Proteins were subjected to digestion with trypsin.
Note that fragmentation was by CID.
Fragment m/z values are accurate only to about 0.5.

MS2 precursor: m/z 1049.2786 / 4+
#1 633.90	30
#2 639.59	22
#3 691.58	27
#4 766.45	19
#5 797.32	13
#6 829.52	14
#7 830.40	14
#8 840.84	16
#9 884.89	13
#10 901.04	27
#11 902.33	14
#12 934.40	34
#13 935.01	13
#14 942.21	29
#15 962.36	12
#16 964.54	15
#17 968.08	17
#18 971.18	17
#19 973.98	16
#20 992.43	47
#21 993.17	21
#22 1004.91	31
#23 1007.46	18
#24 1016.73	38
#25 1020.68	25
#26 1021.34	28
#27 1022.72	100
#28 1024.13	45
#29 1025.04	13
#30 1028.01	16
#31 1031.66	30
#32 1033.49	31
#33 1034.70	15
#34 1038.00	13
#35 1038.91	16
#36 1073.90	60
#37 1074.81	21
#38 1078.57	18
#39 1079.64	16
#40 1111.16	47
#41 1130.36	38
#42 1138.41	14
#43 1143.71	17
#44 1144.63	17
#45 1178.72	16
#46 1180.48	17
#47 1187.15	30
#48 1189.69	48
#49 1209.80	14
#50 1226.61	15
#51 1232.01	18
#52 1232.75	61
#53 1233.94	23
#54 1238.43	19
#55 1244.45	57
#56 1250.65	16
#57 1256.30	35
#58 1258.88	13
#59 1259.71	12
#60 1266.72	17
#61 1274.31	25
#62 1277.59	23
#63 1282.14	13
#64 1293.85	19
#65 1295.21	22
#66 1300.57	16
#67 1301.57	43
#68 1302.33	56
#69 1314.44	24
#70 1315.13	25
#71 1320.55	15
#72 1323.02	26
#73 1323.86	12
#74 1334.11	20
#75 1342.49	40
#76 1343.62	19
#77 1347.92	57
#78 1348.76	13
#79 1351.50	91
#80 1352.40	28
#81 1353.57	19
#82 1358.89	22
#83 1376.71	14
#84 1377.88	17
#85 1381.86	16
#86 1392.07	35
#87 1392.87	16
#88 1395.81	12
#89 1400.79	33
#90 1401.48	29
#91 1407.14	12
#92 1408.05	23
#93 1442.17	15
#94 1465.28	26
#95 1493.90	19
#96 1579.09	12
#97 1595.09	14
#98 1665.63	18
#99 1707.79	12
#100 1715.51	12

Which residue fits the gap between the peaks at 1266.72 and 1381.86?
The residue matching the gap of 115.14 is aspartate (D), residue mass 115.03.

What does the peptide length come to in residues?
Residue count: 38.

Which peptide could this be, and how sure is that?
DLSNAGAHVVDESVVVDNNIVTSR[Label:13C(6)15N(4)]VPDDLDDFNR[Label:13C(6)15N(4)]EIVK[Label:13C(6)15N(2)]
ID confidence: 99%

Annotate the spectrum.
691.58 y11^2+ | 766.45 b8 | 934.40 y24^3+ | 964.54 b10 | 1024.13 y17^2+ | 1130.36 y19^2+ | 1187.15 y20^2+ | 1189.69 y31^3+ | 1244.45 y21^2+ | 1266.72 y10 | 1277.59 b13-H2O | 1301.57 y22^2+ or b25^2+ | 1351.50 y23^2+ | 1376.71 b14-H2O | 1381.86 y11 | 1400.79 y24^2+ | 1407.14 b27^2+ | 1493.90 y26^2+ or b15 | 1579.09 b30^2+ | 1665.63 y29^2+ | 1707.79 b17

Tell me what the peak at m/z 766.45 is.
m/z 766.45 is b8: the first 8 residues (DLSNAGAH), charge 1+.

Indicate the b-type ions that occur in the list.
b8, b10, b17, b27 and b30.

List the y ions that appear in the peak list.
y10, y11, y17, y19, y20, y21, y23, y24, y29 and y31.

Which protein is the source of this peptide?
Uncharacterized protein SAV1875 (SAV1875, P0A0K0), residues 131 to 168.